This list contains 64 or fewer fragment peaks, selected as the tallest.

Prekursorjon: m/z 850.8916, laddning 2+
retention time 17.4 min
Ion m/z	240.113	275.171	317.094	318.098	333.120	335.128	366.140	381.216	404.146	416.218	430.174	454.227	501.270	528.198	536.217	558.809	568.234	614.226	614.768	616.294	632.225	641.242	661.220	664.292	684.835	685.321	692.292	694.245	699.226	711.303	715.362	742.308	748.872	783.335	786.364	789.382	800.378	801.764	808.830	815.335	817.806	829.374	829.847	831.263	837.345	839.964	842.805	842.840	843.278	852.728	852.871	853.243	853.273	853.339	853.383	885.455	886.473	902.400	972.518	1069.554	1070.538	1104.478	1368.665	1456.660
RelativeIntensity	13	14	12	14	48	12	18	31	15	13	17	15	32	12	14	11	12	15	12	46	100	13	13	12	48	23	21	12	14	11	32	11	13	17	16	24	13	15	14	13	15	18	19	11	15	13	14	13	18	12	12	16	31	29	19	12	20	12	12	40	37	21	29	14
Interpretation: M(+15.99)GQPSDPSAVVDPQTR (confidence 0.99)
Mods: oxidation on M1
Molecular formula: C69H113N21O27S
Precursor mass error: -8.8 ppm
Matched intensity: 36%
Bonds covered: 9 of 15
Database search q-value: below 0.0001
Measured neutral mass: 1699.769 Da
Residues whose order the peaks leave open: M1-G2, S5-D6, A9-V10, P13-R16
Assignments: b(6) = 632.23 | y(13)(2+) = 684.84 | b(3) = 333.12 | y(5) = 616.29 | y(10) = 1069.55 | y(6) = 715.36 | y(4) = 501.27 | y(13) = 1368.67 | b(4) = 430.17 | b(6)-H2O = 614.23 | y(14)(2+) = 748.87 | y(8) = 885.46 | y(9) = 972.52 | b(6)-CH4SO = 568.23

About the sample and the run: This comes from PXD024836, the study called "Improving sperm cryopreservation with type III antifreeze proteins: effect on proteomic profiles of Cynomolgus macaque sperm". Sample conditions: organism: Macaca fascicularis; material: sperm. Protein cleavage by trypsin. Spectrometer: timsTOF Pro.